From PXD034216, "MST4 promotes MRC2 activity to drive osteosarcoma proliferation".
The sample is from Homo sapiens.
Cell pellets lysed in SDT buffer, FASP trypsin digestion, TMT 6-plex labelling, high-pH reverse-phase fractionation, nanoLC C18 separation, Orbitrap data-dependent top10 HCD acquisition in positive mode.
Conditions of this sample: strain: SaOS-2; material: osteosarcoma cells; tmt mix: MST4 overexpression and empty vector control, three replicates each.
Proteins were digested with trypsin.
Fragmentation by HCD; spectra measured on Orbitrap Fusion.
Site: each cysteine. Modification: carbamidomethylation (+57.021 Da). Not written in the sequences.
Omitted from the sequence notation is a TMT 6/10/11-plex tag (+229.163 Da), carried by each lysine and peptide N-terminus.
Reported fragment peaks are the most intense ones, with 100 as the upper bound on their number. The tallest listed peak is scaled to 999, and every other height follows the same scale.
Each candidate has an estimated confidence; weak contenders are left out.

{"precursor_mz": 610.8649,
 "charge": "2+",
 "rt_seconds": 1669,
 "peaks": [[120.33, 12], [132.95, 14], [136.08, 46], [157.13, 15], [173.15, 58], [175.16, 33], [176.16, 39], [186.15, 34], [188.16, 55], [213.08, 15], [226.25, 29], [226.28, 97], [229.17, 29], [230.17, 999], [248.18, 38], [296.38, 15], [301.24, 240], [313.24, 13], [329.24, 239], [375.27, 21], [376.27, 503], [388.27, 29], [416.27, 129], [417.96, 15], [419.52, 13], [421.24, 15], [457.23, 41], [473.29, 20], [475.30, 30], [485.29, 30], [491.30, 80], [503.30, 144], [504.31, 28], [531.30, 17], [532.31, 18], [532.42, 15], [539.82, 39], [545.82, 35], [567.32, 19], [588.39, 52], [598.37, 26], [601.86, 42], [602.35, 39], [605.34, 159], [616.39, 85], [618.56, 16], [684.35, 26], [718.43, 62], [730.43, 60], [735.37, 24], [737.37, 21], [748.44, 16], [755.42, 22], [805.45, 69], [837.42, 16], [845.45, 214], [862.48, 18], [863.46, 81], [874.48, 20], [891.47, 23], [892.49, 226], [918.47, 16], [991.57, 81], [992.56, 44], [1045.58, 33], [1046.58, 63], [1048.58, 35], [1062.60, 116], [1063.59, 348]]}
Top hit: VSSINDK [secure, 99%]
PTMs: only the fixed ones
Matched intensity: 66%
Source protein: Unconventional myosin-Ic (MYO1C, O00159)
Position in protein: 275-281
Peak labels: tag ion at 230.17; a1 at 301.24; b1 at 329.24; y1 at 376.27; a2 at 388.27; b2 at 416.27; y2-H2O at 473.29; a3 at 475.30; b3-H2O at 485.29; y2 at 491.30; b3 at 503.30; a4 at 588.39; b4-H2O at 598.37; precursor-H2O++ at 601.86; precursor-NH3++ at 602.35; y3 at 605.34; b4 at 616.39; y4 at 718.43; b5 at 730.43; y5 at 805.45; b6 at 845.45; y6-H2O at 874.48; y6 at 892.49